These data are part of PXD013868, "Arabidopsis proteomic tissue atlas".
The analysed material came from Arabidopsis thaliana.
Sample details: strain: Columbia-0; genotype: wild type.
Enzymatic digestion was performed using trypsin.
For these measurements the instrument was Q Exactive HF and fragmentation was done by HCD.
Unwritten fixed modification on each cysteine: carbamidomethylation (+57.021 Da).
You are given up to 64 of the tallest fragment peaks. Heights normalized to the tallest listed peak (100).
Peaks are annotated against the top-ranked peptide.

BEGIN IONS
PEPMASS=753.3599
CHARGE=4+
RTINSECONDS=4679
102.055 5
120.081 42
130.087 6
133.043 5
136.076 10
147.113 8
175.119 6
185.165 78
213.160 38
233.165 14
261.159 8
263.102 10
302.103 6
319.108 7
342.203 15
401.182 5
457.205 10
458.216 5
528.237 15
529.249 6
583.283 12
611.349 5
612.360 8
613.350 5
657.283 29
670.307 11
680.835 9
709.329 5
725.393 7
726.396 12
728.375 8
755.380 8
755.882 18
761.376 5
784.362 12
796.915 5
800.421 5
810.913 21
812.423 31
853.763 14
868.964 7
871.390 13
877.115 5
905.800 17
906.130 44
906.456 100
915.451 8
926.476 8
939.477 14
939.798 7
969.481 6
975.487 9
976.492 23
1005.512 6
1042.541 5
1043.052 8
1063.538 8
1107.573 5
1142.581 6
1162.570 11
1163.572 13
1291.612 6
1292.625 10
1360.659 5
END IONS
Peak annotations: 120.081 = immonium F | 136.076 = immonium Y | 175.119 = y1 | 233.165 = a2 | 261.159 = b2 | 528.237 = y10-H2O^2 | 583.283 = y5 | 670.307 = y6 | 761.376 = b14^2 | 784.362 = y7 | 810.913 = b15^2 | 871.390 = y8 | 969.481 = b18^2
Top candidate: FLPSHVAVVFDHDGVPYGTTSNSSTGYR
Confidence: probable, 90%
Mods: none
Chemical formula: C135H196N36O43
Calculated mass: 3009.4257 Da
Intensity explained: 20%
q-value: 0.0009
Probable second peptide in the scan: LVEWYSGGPPIER, charge 2, m/z 751.88; its peaks: 213.160 = b2 | 342.203 = b3 | 611.349 = y5 | 725.393 = y7 | 812.423 = y8 | 975.487 = y9